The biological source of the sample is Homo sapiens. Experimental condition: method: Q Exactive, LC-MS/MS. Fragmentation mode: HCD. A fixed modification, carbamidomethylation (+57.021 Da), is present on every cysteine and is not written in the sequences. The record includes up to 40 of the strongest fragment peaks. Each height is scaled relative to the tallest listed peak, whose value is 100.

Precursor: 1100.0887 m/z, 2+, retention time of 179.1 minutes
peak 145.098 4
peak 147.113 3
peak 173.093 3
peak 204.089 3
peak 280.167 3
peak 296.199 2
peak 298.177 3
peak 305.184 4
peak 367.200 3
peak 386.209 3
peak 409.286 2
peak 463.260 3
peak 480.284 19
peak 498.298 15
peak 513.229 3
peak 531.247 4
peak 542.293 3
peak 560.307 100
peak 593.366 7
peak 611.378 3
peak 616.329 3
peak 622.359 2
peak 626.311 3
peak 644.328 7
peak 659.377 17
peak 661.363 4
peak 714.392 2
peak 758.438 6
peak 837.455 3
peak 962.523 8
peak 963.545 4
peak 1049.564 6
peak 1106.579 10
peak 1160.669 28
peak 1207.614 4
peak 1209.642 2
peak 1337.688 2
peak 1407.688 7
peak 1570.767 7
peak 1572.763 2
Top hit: LSITTIYAETGSGFVVPSASAK
Match confidence: 99%
Elemental formula: C99H159N23O33
Monoisotopic mass: 2198.1471 Da
Mass error: +7.2 ppm
Bonds covered: 12 of 21
Source protein: 2,4-dienoyl-CoA reductase [(3E)-enoyl-CoA-producing], mitochondrial (DECR1, Q16698)
Taxon: Homo sapiens
Observed mass: 2198.163 Da
Ion assignments: 560.307 [y6], 659.377 [y7], 498.298 [b5-H2O], 1106.579 [y12], 962.523 [y10], 1570.767 [y16], 1407.688 [y15], 758.438 [y8], 1049.564 [y11], 305.184 [y3], 1207.614 [y13], 542.293 [y6-H2O], 611.378 [b6-H2O], 463.260 [y5], 147.113 [y1], 296.199 [b3-H2O]